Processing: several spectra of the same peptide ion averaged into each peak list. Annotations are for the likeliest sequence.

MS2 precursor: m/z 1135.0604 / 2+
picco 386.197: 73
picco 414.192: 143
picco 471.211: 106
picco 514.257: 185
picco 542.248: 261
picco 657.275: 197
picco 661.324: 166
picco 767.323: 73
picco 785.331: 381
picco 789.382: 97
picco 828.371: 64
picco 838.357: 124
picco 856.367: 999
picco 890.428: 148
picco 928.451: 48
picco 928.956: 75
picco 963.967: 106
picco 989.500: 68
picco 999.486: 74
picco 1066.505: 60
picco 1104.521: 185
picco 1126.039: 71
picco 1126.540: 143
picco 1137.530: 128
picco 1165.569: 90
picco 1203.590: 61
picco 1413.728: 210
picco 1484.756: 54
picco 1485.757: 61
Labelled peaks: 514.257 is y4 | 661.324 is y5 | 789.382 is y6 | 890.428 is y7 | 989.500 is y8 | 1104.521 is y9 | 1203.590 is y10 | 1413.728 is y12 | 1484.756 is y13 | 928.451 is y17^2+ | 963.967 is y18^2+ | 999.486 is y19^2+ | 414.192 is b5 | 471.211 is b6 | 542.248 is b7 | 657.275 is b8 | 785.331 is b9 | 856.367 is b10 | 1066.505 is b12 | 1165.569 is b13 | 767.323 is b9-18 | 838.357 is b10-18 | 386.197 is a5 | 828.371 is a10 | 1126.039 is precursor-18^2+ | 1126.540 is precursor-17^2+ | 928.956 is y17^2+ iso1 | 1485.757 is y13 iso1
Match: AAEAAGADQAPLVDVTQFGYFK
Certainty: secure
PTMs: none | Chemical formula: C103H153N25O33 | Monoisotopic mass: 2268.1063 Da | Intensity explained: 97% | Bond coverage: 15 of 21 | Order not fixed by the main ion series: A1-E3, P11-L12, G19-K22

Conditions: The sample comes from Zea mays. Fragment ions were generated by CID.